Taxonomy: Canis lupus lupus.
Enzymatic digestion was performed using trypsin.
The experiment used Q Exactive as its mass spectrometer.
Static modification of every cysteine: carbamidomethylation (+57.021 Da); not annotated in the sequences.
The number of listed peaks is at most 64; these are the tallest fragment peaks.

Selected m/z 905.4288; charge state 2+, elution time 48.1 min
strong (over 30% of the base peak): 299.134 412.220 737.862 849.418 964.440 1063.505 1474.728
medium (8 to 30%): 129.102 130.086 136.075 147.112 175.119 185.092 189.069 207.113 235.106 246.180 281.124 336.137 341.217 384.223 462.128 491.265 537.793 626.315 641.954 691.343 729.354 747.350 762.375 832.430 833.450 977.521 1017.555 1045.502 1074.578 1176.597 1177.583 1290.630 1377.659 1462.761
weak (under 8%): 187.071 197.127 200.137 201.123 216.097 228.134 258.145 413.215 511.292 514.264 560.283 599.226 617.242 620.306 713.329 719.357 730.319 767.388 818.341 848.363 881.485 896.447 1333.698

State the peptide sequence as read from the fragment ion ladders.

A precursor at m/z 905.4288 with charge 2+ means a neutral mass of 1808.843 Da.

y series (read from the C-terminus; start 19.018, water plus a proton):
y1 147.112: +128.094 = K
y2 246.180: +99.068 = V
y4 491.265: +245.085 = a gap consistent with M + N
y5 620.306: +129.041 = E
y6 691.343: +71.037 = A
y7 762.375: +71.032 = A
y8 849.418: +87.043 = S
y9 964.440: +115.022 = D
y10 1063.505: +99.065 = V
y11 1176.597: +113.092 = L/I
y12 1290.630: +114.033 = N
y13 1377.659: +87.029 = S
y14 1474.728: +97.069 = P
Gap from the last y ion to MH+: 335.12 = an open gap

b series, read from the N-terminus, beginning at a proton (1.007):
b2 189.069: +188.062 = a gap consistent with G + M, or S + T
b3 336.137: +147.068 = F
b(n) 747.350: +411.213 = an open gap

Partial sequence: [188.062 Da]FPSNLVDSAAE[245.085 Da]VK. Each L may be isoleucine.

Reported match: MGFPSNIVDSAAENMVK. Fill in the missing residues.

MG weighs 188.062, for the gap of 188.062.
NM weighs 245.083, for the gap of 245.085.
Whole peptide: calculated 1808.844 Da, measured 1808.843.

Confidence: 99%
What each peak is:
- y10, 1063.505
- y9, 964.440
- PSN internal, 299.134
- y8, 849.418
- PSNI internal, 412.220
- y14 2+, 737.862
- y14, 1474.728
- y11, 1176.597
- b2, 189.069
- y13, 1377.659
- y4, 491.265
- y6, 691.343
- y1, 147.112
- PSN-H2O internal, 281.124
- y12, 1290.630
- b7, 747.350
- b3, 336.137
- y1-NH3, 130.086
- PS internal, 185.092
- y14-NH3 2+, 729.354
- PSNIVD internal, 626.315
- y1-H2O, 129.102
- y10-H2O, 1045.502
- y7, 762.375
- y2, 246.180
- a7, 719.357
- y5, 620.306
- NI internal, 228.134
- b7-NH3, 730.319
- b6-NH3, 617.242
- NI-CO internal, 200.137